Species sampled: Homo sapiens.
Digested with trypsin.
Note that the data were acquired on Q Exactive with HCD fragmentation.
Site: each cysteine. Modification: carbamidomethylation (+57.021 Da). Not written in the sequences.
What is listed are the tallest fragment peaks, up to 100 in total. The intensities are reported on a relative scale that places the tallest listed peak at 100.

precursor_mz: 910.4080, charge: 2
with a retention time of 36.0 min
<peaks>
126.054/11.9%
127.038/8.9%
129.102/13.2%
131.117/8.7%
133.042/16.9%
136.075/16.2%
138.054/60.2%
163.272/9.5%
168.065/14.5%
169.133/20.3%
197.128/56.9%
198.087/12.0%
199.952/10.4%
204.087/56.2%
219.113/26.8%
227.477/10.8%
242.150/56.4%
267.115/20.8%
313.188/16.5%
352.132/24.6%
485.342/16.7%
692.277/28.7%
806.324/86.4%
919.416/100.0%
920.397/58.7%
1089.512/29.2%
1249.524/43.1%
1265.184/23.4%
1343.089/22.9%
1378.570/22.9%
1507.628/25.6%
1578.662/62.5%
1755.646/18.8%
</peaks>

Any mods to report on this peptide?
None to report.

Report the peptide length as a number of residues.
A total of 16 residues.

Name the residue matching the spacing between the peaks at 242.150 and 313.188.
The gap equals 71.038 and corresponds to alanine (A), which has a residue mass of 71.037.

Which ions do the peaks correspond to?
692.277 [y6], 806.324 [y7], 919.416 [y8], 1089.512 [y10], 1249.524 [y11], 1378.570 [y12], 1507.628 [y13], 1578.662 [y14], 242.150 [b2], 313.188 [b3], 133.042 [Imm-C(cam)]

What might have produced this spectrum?
LQAEECGILNGCENGR
Confidence: 0.99